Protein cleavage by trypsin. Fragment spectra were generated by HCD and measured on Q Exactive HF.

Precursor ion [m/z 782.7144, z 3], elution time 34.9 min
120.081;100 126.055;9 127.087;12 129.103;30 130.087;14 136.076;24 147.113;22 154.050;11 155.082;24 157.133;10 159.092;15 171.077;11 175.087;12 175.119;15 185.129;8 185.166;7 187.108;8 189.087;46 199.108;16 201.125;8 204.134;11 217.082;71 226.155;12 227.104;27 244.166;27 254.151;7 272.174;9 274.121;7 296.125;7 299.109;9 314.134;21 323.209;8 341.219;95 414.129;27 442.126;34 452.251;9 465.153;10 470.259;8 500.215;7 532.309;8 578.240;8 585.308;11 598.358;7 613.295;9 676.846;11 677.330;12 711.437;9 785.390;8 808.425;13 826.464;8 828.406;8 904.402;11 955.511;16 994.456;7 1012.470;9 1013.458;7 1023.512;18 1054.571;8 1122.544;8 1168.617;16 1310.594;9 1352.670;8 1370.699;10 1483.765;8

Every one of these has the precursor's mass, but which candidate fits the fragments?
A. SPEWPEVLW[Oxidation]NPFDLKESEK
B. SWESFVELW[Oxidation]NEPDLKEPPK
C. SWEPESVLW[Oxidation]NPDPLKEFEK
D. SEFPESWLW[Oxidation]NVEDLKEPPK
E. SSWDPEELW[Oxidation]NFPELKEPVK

Result: D, SEFPESWLW[Oxidation]NVEDLKEPPK. Count the b and y ions that match: 3 for A, 8 for B, 3 for C, 13 for D and 1 for E.

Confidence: 0.85
Fragment matches: {"immonium F": 120.081, "y1-18": 129.103, "y1-17": 130.087, "y1": 147.113, "immonium W": 159.092, "a2": 189.087, "internal-PE-28": 199.108, "b2": 217.082, "y2-18": 226.155, "internal-PE": 227.104, "y2": 244.166, "internal-SW": 274.121, "internal-PES-18": 296.125, "internal-PES": 314.134, "y3-18": 323.209, "y3": 341.219, "y4-18": 452.251, "y4": 470.259, "internal-PESW": 500.215, "y5": 598.358, "internal-PESWL": 613.295, "y11-18^2": 676.846, "y11-17^2": 677.330, "y6": 711.437, "y7": 826.464, "y8": 955.511, "b16-18^2": 994.456, "y9": 1054.571, "y10": 1168.617, "y11-18": 1352.670, "y11": 1370.699, "y12": 1483.765}